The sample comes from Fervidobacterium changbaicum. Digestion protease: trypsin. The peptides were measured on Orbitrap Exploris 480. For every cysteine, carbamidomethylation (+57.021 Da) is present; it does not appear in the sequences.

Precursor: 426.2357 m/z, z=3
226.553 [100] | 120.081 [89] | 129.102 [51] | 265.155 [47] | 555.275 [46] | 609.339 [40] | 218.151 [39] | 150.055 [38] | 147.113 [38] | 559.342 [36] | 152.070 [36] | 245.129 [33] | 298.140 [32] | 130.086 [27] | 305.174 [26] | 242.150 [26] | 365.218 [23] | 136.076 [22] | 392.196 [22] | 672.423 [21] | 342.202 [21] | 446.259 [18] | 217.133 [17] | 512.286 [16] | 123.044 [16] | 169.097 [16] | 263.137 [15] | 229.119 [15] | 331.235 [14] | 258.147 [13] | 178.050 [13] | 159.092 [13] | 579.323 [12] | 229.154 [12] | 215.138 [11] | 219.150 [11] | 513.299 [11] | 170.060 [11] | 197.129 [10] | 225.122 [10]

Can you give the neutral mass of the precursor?
Computed: 1275.685 Da. Method: (m/z − 1.00728) × 3.

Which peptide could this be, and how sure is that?
1. KEPAEIPFFAK, probability 99%

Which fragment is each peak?
Imm-F at 120.081 | y1-H2O at 129.102 | y1-NH3 at 130.086 | y1 at 147.113 | b3-H2O^2 at 169.097 | y2 at 218.151 | b2 at 258.147 | internal-EPA at 298.140 | y5^2 at 305.174 | y3 at 365.218 | internal-PFF at 392.196 | y4 at 512.286 | b5 at 555.275 | y5 at 609.339